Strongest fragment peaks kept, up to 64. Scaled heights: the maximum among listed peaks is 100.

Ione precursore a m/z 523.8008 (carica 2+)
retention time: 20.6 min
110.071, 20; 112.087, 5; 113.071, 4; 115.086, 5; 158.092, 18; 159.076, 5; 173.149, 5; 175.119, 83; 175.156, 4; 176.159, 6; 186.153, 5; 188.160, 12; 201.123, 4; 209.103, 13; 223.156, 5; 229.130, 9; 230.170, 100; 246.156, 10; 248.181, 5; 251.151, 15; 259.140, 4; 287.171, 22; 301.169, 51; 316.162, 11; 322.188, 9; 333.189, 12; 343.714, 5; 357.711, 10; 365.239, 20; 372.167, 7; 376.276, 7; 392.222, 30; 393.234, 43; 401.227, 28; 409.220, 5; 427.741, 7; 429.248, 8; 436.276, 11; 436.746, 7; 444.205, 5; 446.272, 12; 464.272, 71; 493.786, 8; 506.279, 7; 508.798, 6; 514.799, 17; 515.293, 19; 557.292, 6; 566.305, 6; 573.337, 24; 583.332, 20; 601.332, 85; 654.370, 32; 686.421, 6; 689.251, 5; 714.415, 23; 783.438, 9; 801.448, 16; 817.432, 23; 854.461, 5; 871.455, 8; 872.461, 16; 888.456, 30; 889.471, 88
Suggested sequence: [+229.1629]-YAHLSAR
ID confidence: 99%
Could also be: none close
Molecular formula: C44[13C]4H76N13[15N]O12
Precursor error: -0.1 ppm
Matched intensity: 70%
Bond coverage: 6 of 6
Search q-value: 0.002
Neutral mass: 1045.587 Da
Order not shown by the fragments: none
Peak annotations: H immonium at 110.07, R-NH3 immonium at 112.09, y1-NH3 at 158.09, internal-SA at 159.08, y1 at 175.12, internal-LS at 201.12, internal-AH at 209.10, internal-HL-CO at 223.16, y2-NH3 at 229.13, whole tag at 230.17, y2 at 246.16, internal-HL at 251.15, y3-NH3 at 316.16, internal-AHL at 322.19, y3 at 333.19, b4 2+ at 357.71, a1 at 365.24, b5-H2O 2+ at 392.22, b1 at 393.23, b5 2+ at 401.23, internal-AHLS at 409.22, b6-H2O 2+ at 427.74, y4-NH3 at 429.25, a2 at 436.28, b6 2+ at 436.75, y4 at 446.27, b2 at 464.27, parent-H2O 2+ at 514.80, parent-NH3 2+ at 515.29, y5-NH3 at 566.31, a3 at 573.34, y5 at 583.33, b3 at 601.33, y6 at 654.37, a4 at 686.42, b4 at 714.42, b5-H2O at 783.44, b5 at 801.45

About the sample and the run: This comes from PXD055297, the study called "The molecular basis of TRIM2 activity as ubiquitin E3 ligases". The study's record names Homo sapiens and Mus musculus. Sample details: method: TMT isobaric labelling, high pH reversed-phase fractionation, nanoLC-MS/MS DDA; fraction: fraction 10. Digested with trypsin. Fragmentation was done with HCD.